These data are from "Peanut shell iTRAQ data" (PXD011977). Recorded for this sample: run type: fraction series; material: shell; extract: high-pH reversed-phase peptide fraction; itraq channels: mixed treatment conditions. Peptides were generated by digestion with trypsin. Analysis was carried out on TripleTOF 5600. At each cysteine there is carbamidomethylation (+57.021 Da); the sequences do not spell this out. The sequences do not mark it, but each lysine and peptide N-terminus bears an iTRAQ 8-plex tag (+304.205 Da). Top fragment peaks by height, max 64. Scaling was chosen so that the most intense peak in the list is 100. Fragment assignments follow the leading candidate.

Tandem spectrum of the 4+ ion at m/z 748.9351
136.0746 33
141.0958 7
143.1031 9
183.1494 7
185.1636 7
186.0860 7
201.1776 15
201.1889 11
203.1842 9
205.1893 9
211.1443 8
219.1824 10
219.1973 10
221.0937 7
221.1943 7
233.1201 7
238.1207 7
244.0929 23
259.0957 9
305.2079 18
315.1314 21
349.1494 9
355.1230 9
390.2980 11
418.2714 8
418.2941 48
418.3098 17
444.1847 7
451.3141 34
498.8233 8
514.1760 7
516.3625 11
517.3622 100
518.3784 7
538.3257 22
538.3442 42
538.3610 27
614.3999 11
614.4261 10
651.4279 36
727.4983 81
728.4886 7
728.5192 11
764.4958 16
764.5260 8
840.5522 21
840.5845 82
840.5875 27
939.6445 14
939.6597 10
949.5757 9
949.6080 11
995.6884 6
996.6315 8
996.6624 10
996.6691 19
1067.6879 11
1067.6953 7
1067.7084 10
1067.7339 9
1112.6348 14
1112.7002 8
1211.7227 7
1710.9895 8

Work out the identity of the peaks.
y1 +K	451.3141
y2 +S	538.3442
y3 +L	651.4279
y4 +L	764.5260
y6 +GQ	949.6080
y7 +Y	1112.6348
y8 +V	1211.7227
b1 +I	418.2941
b2 +V	517.3622
b3 +P	614.4261
b4 +I	727.4983
b5 +L	840.5875
b6 +V	939.6597
b7 +G	996.6691
b8 +A	1067.7084
b14	1710.9895
a1	390.2980
int PI-CO	183.1494
int GQ	186.0860
int PI	211.1443
int EN	244.0929
int YGQ	349.1494
immonium Y	136.0746

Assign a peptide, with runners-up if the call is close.
IVPILVGALSAENEAVYGQLLSK
Match confidence: 99%